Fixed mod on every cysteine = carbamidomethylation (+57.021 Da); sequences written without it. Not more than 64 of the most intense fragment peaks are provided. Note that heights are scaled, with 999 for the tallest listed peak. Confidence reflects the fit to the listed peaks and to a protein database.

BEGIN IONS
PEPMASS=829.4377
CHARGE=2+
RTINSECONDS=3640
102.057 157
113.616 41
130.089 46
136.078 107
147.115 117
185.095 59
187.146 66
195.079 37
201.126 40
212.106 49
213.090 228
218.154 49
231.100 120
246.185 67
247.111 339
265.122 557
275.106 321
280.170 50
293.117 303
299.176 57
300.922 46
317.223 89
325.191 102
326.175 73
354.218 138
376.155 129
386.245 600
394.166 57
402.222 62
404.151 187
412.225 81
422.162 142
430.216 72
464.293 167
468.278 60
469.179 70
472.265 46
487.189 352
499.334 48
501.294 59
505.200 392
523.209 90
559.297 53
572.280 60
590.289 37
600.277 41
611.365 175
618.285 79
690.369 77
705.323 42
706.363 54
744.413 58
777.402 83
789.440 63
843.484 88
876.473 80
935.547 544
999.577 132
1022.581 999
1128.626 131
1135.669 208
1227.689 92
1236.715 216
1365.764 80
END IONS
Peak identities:
- 1022.581: y9
- 265.122: a2
- 935.547: y8
- 505.200: b4-18
- 275.106: b2-18
- 293.117: b2
- 213.090: internal ET-18
- 1236.715: y11
- 1135.669: y10
- 404.151: b3-18
- 611.365: y5
- 464.293: y4
- 102.057: a1
- 422.162: b3
- 231.100: internal ET
- 147.115: y1
- 136.078: immonium Y
- 325.191: internal PNI
- 523.209: b4
- 317.223: y3
- 412.225: internal ISPN
- 1365.764: y12
- 618.285: b5-18
- 690.369: internal PNIFFA
- 246.185: y2
- 468.278: y8^2+
- 185.095: internal SP
- 394.166: a3
- 212.106: internal PN
- 472.265: internal PNIF
- 130.089: y1-17
- 705.323: b6-18
- 201.126: internal IS
Candidate peptides:
1. EYETISPNIFFAVK - 99%
PTMs: none
Chemical formula: C79H116N16O23
Share of listed intensity explained: 65%
Bond coverage: 10 of 13
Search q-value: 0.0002
Source protein: Alpha-acetolactate decarboxylase (budA, A0A1D2KW41)
Residues: 106-119
Protein's organism: Brochothrix thermosphacta
Measured neutral mass: 1656.861 Da
Order not shown by the fragments: E1-Y2, P7-I9

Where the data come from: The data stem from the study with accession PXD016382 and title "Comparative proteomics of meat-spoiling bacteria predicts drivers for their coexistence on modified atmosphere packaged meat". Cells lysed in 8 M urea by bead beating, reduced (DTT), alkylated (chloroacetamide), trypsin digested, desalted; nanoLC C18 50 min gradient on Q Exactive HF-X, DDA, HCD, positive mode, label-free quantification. Digestion: trypsin. Peptides were fragmented with HCD and the spectra were recorded on Q Exactive HF-X.